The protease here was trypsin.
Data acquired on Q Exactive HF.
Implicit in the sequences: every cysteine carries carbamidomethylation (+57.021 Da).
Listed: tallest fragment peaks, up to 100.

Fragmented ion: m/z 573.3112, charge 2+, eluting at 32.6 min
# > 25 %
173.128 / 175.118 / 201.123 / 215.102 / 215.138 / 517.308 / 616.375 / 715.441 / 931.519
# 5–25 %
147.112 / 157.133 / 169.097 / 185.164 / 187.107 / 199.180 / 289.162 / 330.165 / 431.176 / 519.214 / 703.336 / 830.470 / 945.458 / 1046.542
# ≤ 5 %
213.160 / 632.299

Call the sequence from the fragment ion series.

The precursor ion at m/z 573.3112 carries charge 2+, so its neutral mass is 1144.608 Da.

y ions, from the C-terminus, starting at water plus a proton (19.018):
y1 175.118: +156.100 = R
y? 517.308: +342.190 = possibly R + W
y? 616.375: +99.067 = V
y? 715.441: +99.066 = V
y? 830.470: +115.029 = a mass that would fit D
y? 931.519: +101.049 = T
y? 1046.542: +115.023 = D
From the final y ion to the full peptide (MH+): 99.07 = V

Stepping through the b ions from the N-terminus, beginning from a proton (1.007):
b2 215.102: +214.095 = possibly D + V
b4 431.176: +216.074 = possibly D + T, or E + S

What the steps support is VDT<115.029>VV<342.190>R; they leave the rest open.

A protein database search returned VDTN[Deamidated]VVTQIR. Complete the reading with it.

N[Deamidated] accounts for the 115.029 gap (calc. 115.027).
TQI accounts for the 342.190 gap (calc. 342.190).
Total: 1144.609 Da calculated, 1144.608 Da from the precursor.

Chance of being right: 0.99
Assignments: int. VT-CO 173.128, y1 175.118, a2 187.107, int. VT 201.123, b2 215.102, b4 431.176, y4 517.308, y5 616.375, y6 715.441, y7 830.470, y8 931.519, y9 1046.542